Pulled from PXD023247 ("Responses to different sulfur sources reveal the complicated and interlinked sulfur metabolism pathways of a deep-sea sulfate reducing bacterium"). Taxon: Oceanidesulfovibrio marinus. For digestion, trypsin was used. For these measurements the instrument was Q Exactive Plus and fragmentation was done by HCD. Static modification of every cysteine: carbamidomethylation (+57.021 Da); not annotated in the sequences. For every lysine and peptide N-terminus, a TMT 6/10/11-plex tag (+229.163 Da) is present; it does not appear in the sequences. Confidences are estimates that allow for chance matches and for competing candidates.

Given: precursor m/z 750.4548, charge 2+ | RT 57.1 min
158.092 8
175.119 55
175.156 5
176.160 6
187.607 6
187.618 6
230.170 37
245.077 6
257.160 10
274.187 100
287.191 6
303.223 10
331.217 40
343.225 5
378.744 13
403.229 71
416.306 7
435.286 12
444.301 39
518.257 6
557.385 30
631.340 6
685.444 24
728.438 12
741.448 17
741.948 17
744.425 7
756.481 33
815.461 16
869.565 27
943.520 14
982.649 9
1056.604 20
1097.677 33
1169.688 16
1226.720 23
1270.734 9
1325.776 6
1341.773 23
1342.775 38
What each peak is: {"175.119": "y1", "274.187": "y2", "403.229": "y3", "518.257": "y4", "631.340": "y5", "744.425": "y6", "815.461": "y7", "943.520": "y8", "1056.604": "y9", "1169.688": "y10", "331.217": "b1", "444.301": "b2", "557.385": "b3", "685.444": "b4", "756.481": "b5", "869.565": "b6", "982.649": "b7", "1097.677": "b8", "1226.720": "b9", "1325.776": "b10", "158.092": "y1-17", "257.160": "y2-17", "303.223": "a1", "416.306": "a2", "741.448": "parent-18^2", "245.077": "DE internal", "230.170": "tag ion", "741.948": "parent-18^2+i"}
Suggested sequence: TLLQAIIDEVR (confidence 0.99)
Monoisotopic mass: 1498.8922 Da; Error: +1.9 ppm; Explained intensity: 83%; Measured neutral mass: 1498.895 Da